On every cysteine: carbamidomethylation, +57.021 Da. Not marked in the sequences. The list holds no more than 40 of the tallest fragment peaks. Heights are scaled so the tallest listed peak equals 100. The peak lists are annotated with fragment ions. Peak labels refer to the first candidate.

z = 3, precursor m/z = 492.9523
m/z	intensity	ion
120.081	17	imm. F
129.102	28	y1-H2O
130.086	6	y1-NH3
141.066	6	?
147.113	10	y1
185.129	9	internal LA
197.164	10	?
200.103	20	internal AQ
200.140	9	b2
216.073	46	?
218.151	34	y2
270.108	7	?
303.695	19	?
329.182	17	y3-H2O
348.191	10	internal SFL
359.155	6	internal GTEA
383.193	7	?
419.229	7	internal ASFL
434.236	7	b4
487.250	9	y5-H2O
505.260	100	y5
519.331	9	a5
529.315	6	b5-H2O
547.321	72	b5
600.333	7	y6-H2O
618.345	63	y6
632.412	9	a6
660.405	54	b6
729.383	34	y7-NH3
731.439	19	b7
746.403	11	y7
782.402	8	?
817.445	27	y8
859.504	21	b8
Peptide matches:
1. KASFLLAQLGTEAK (0.99)
Modified residues: none
Elemental formula: C67H113N17O20
Monoisotopic mass: 1475.8348 Da
Precursor error: +0.2 ppm
Bond coverage: 9 of 13
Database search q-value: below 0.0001
From protein: Gamma-glutamyl phosphate reductase (proA, Q8DVM9)
Protein positions: 13-26
Species: Streptococcus mutans
Neutral mass: 1475.835 Da
Order not fixed by the main ion series: K1-A2, S3-F4, G10-E12

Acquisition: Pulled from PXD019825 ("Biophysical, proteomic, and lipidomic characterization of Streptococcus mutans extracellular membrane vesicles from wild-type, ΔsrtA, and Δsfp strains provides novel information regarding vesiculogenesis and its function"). Sample origin: Streptococcus mutans serotype C. The sample: material: cytoplasmic membrane; medium: Terleckyj defined medium; genotype: sfp deletion. Protease used: trypsin. Instrument | Q Exactive HF.